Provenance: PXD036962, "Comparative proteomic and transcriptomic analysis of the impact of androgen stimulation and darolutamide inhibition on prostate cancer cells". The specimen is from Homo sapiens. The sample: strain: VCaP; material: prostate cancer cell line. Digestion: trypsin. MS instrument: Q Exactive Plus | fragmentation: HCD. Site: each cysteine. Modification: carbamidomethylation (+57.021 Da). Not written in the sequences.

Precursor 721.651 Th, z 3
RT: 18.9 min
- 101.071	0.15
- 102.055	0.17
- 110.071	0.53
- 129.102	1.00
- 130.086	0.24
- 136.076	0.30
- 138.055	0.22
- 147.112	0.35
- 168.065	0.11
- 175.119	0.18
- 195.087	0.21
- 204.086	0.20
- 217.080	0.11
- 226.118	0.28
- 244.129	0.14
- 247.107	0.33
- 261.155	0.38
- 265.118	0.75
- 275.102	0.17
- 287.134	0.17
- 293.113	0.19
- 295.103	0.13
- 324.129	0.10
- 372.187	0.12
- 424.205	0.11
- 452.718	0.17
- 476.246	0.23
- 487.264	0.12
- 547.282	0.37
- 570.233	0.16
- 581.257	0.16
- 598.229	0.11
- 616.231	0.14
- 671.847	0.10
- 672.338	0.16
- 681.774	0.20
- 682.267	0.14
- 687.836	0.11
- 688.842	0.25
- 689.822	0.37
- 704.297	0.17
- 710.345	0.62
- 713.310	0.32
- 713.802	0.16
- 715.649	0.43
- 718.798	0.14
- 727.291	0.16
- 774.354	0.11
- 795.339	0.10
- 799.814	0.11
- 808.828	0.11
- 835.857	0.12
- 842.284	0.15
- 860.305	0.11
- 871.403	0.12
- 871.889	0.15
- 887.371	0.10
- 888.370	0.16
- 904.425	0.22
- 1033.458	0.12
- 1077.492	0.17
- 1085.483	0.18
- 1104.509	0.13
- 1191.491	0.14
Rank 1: EYEGHEDKAAEGHYASQNK
How sure: near certain, 99%
Mods: none | Formula: C91H131N27O35 | Theoretical neutral mass: 2161.9301 Da | Matched intensity: 62% | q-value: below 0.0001 | Protein match: Angiomotin-like protein 1 (AMOTL1, Q8IY63) | Species: Homo sapiens
Fragment ions:
| m/z | ion |
|---|---|
| 129.102 | y1-H2O |
| 265.118 | a2 |
| 710.345 | y6 |
| 110.071 | immonium H |
| 715.649 | parent-H2O+++ |
| 261.155 | y2 |
| 547.282 | y5 |
| 147.112 | y1 |
| 136.076 | immonium Y |
| 130.086 | y1-NH3 |
| 476.246 | y4 |
| 904.425 | y8 |
| 195.087 | internal GH |
| 293.113 | b2 |
| 287.134 | internal ASQ |
| 275.102 | b2-H2O |
| 452.718 | y8++ |
| 102.055 | a1 |
| 727.291 | b13++ |
| 101.071 | immonium Q |
| 842.284 | b7-H2O |
| 616.231 | b5 |
| 718.798 | b13-NH3++ |
| 244.129 | y2-NH3 |
| 1104.509 | y10 |
| 1033.458 | y9 |
| 871.403 | y16++ |
| 372.187 | y3-NH3 |
| 598.229 | b5-H2O |
| 774.354 | y14++ |
| 424.205 | y7++ |
| 860.305 | b7 |
| 808.828 | b14++ |
| 324.129 | internal EGH |